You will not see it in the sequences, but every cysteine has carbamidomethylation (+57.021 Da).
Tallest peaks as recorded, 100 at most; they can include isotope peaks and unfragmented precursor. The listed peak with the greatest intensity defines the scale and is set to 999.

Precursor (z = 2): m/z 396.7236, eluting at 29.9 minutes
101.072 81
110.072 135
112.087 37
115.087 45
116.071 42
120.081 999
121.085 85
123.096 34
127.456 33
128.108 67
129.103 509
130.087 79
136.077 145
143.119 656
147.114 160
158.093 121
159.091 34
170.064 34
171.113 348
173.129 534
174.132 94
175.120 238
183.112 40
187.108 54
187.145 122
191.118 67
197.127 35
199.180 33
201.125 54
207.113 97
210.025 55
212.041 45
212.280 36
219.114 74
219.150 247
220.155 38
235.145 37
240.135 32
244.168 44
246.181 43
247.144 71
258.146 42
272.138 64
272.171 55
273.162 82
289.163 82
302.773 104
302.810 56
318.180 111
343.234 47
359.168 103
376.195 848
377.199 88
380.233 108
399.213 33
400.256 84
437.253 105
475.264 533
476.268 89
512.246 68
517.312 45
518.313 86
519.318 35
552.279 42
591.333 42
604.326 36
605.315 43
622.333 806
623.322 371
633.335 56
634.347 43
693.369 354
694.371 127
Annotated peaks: [(175.12, "y1+"), (289.16, "y3+"), (376.20, "y4+"), (475.26, "y5+"), (622.33, "y6+"), (693.37, "y7+"), (171.11, "b2+"), (318.18, "b3+"), (158.09, "y1-NH3+"), (272.14, "y3-NH3+"), (359.17, "y4-NH3+"), (604.33, "y6-H2O+"), (143.12, "a2+"), (187.11, "int(VS)"), (191.12, "int(AF-CO)"), (219.11, "int(AF)"), (219.15, "int(FV-CO)"), (247.14, "int(FV)"), (112.09, "imm(R-NH3)"), (120.08, "imm(F)"), (121.09, "imm(F) iso1"), (220.16, "int(FV-CO) iso1"), (377.20, "y4+ iso1"), (476.27, "y5+ iso1"), (694.37, "y7+ iso1")]
Proposed peptide: VAFVSGGR
Match confidence: 99%
Other contenders: none
Modifications: none; Elemental formula: C35H57N11O10; Theoretical neutral mass: 791.4290 Da; Precursor mass error: +4.6 ppm; Share of listed intensity explained: 60%; Backbone bonds with an ion: 6 of 7; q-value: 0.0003; Observed mass: 791.433 Da; Order not shown by the fragments: none

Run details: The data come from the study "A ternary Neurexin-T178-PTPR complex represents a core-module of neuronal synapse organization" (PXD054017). Species in the dataset: Mus musculus and Rattus norvegicus. Enzyme: trypsin. Spectra were acquired by HCD fragmentation.